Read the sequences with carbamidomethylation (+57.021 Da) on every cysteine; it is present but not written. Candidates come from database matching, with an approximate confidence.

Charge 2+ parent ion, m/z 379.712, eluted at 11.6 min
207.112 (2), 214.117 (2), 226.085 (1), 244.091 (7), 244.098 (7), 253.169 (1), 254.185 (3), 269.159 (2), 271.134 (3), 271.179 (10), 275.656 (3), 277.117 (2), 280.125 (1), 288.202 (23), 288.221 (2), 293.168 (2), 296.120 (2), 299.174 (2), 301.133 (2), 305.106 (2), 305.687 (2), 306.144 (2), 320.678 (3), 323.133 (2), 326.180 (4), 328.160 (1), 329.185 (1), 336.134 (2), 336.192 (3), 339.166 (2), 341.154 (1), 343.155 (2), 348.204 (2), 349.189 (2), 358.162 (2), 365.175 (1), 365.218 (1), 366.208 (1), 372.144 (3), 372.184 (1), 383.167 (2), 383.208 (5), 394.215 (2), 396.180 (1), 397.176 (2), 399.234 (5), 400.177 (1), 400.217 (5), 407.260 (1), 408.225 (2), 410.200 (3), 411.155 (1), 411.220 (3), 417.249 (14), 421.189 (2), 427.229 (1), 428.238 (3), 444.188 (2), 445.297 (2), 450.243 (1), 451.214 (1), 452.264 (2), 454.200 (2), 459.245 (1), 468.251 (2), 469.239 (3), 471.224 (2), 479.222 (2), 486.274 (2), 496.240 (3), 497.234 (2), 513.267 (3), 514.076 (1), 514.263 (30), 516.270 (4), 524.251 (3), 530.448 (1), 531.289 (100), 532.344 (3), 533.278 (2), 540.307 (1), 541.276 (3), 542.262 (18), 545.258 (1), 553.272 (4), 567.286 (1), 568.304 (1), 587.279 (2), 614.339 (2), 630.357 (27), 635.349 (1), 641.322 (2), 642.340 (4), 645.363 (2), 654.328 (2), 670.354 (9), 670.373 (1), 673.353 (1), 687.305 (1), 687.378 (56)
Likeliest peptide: AGVNEIR - 99%
Monoisotopic mass: 757.4083 Da; Intensity explained: 59%; Backbone bonds with an ion: 5 of 6; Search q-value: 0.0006; Residues the ladder does not order: I6-R7
Peak assignments: int(VN) (214.117), int(NE) (244.091), y2-NH3 (271.179), y2 (288.202), y3-H2O (399.234), y3-NH3 (400.217), y3 (417.249), b5-NH3 (454.200), b5 (471.224), y4-NH3 (514.263), y4 (531.289), b6-NH3 (567.286), y5 (630.357), y6-NH3 (670.354), y6 (687.378)

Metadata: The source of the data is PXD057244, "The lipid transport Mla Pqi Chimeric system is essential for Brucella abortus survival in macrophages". The analysed material came from Brucella abortus. The sample: material: cell lysate; extract: Strep-tag affinity pull-down of MpcA (MagStrep XT beads). Peptides were produced with trypsin as the protease. Measurements were performed with timsTOF Pro as the instrument.